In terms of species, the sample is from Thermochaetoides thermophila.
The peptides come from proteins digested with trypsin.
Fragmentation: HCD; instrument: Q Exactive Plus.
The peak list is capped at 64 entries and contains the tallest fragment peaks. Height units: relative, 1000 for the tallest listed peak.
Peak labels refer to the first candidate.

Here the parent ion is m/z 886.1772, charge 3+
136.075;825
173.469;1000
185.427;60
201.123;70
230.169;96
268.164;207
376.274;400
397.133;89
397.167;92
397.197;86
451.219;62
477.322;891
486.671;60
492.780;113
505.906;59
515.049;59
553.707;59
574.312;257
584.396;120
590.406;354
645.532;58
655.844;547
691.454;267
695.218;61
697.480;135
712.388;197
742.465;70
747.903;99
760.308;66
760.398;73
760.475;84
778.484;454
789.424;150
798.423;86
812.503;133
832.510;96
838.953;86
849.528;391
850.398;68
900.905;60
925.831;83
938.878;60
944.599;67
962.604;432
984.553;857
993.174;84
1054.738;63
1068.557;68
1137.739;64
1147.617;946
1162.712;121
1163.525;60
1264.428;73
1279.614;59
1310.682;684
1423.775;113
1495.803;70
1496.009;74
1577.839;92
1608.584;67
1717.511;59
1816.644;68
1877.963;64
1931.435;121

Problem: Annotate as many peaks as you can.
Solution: 376.274 is y_1+, 477.322 is y_2+, 590.406 is y_3+, 691.454 is y_4+, 778.484 is y_5+, 849.528 is y_6+, 962.604 is y_7+, 1162.712 is y_9+, 584.396 is b_3+, 697.480 is b_4+, 812.503 is b_5+, 984.553 is b_7+, 1147.617 is b_8+, 1310.682 is b_9+, 1423.775 is b_10+, 760.475 is y_5-H2O+, 944.599 is y_7-H2O+, 1577.839 is b_12-H2O+, 201.123 is internal TV, 136.075 is Y immonium, 230.169 is tag ion

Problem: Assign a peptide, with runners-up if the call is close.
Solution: (tmt)-QLILDGDYYLATVLASTLTK(tmt) (very strong)

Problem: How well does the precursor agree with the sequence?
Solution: Theory gives m/z 886.1786; the error is then -1.6 ppm.

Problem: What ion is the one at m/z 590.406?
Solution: The peak at m/z 590.406 is the ion y_3+, which here means the last 3 residues (LTK), charge 1+.

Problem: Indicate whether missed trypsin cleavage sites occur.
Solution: There are none.

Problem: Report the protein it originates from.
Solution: Coatomer subunit beta (CTHT_0034860, G0S6G7, Chaetomium thermophilum), residues 557 to 576.